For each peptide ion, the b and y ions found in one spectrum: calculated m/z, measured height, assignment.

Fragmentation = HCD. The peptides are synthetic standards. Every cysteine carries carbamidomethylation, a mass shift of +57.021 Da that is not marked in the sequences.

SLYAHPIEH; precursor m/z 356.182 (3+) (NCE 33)
    156.08 (100) y1
    495.26 (46) y4
    285.12 (23) y2
    316.66 (18) y5²⁺
    398.20 (8) y3
    201.12 (5) b2
    248.13 (4) y4²⁺
    433.71 (3) y7²⁺
    632.32 (3) y5
    352.18 (2) y6²⁺
    703.35 (2) y6

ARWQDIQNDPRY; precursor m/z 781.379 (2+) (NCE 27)
    435.24 (100) y3
    1127.52 (96) b9
    657.31 (8) b5
    905.45 (4) y7
    690.84 (2) b11²⁺
    1334.61 (2) y10
    228.15 (1) b2

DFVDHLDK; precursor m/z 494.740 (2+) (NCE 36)
    726.38 (100) y6
    627.31 (96) y5
    512.28 (89) y4
    263.10 (86) b2
    375.22 (59) y3
    262.14 (49) y2
    147.11 (41) y1
    363.69 (12) y6²⁺
    614.26 (11) b5
    314.16 (8) y5²⁺
    256.64 (6) y4²⁺
    842.37 (4) b7
    873.45 (4) y7
    477.20 (1) b4

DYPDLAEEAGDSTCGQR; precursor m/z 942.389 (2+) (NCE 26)
    803.34 (100) y15²⁺
    880.36 (37) y8
    951.39 (29) y9
    1209.48 (29) y11
    1080.44 (23) y10
    1280.52 (23) y12
    708.31 (13) y6
    604.26 (12) b5
    675.30 (10) b6
    933.38 (10) b8
    823.34 (8) y7
    1004.42 (8) b9
    491.18 (6) b4
    804.34 (5) b7
    279.10 (4) b2
    360.20 (4) y3
    175.12 (3) y1
    520.23 (3) y4
    1393.60 (3) y13
    621.28 (2) y5
    884.88 (2) y16²⁺
    1508.63 (2) y14
    697.30 (1) y13²⁺

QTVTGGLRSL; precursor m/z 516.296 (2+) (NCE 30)
    703.41 (100) y7
    602.36 (90) y6
    802.48 (53) y8
    545.34 (24) y5
    230.11 (22) b2
    352.21 (20) y7²⁺
    450.75 (14) b9²⁺
    903.53 (12) y9
    375.24 (8) y3
    219.13 (5) y2
    329.18 (5) b3
    488.32 (5) y4
    132.10 (2) y1

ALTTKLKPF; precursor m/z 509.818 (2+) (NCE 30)
    263.14 (100) y2
    417.76 (81) y7²⁺
    185.13 (47) b2
    834.51 (45) y7
    474.30 (27) y8²⁺
    628.40 (23) b6
    733.46 (22) y6
    391.23 (18) y3
    632.41 (17) y5
    756.50 (13) b7
    286.18 (12) b3
    427.28 (11) b8²⁺
    504.32 (11) y4
    367.23 (9) y6²⁺
    515.32 (7) b5
    166.09 (6) y1
    316.71 (4) y5²⁺
    387.22 (3) b4
    947.59 (1) y8

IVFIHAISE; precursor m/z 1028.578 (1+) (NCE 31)
    681.41 (100) b6
    360.23 (52) b3
    610.37 (46) b5
    556.27 (43) y5
    794.49 (28) b7
    213.16 (27) b2
    473.31 (15) b4
    669.36 (7) y6
    881.52 (7) b8
    816.43 (4) y7
    235.09 (2) y2
    419.21 (2) y4

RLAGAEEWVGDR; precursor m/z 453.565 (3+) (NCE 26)
    347.17 (100) y3
    727.37 (87) b7
    446.24 (77) y4
    598.33 (49) b6
    632.32 (44) y5
    469.29 (38) b5
    913.45 (29) b8
    175.12 (19) y1
    398.25 (13) b4
    761.36 (13) y6
    223.62 (6) y4²⁺
    316.66 (6) y5²⁺
    457.23 (5) b8²⁺
    290.15 (3) y2
    341.23 (3) b3
    270.19 (2) b2
    890.40 (1) y7

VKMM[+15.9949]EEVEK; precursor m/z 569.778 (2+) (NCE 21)
    911.38 (100) y7
    228.17 (42) b2
    520.24 (40) y8²⁺
    992.44 (17) b8
    147.11 (13) y1
    375.22 (9) y3
    780.34 (9) y6
    863.40 (8) b7
    276.16 (4) y2
    359.21 (4) b3
    504.27 (4) y4
    456.20 (3) y7²⁺
    633.31 (3) y5
    635.29 (3) b5
    764.33 (3) b6

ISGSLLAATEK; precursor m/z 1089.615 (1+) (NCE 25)
    519.28 (100) y5
    448.24 (91) y4
    632.36 (70) y6
    458.26 (50) b5
    713.42 (50) b8
    642.38 (37) b7
    889.50 (33) y9
    377.20 (32) y3
    571.34 (31) b6
    943.51 (27) b10
    745.45 (21) y7
    976.53 (14) y10
    814.47 (13) b9
    345.18 (12) b4
    832.48 (10) y8

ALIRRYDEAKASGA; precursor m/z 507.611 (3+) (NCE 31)
    444.76 (100) b7²⁺
    608.84 (84) b10²⁺
    644.36 (46) b11²⁺
    147.08 (39) y2
    234.11 (25) y3
    509.28 (24) b8²⁺
    544.80 (22) b9²⁺
    687.88 (19) b12²⁺
    633.32 (14) y7
    716.39 (14) b13²⁺
    725.39 (14) y13²⁺
    185.13 (7) b2
    305.71 (7) b5²⁺
    504.28 (6) y6
    433.24 (5) y5
    305.15 (4) y4
    534.26 (2) y10²⁺
    668.85 (2) y12²⁺
    748.35 (2) y8
    888.51 (2) b7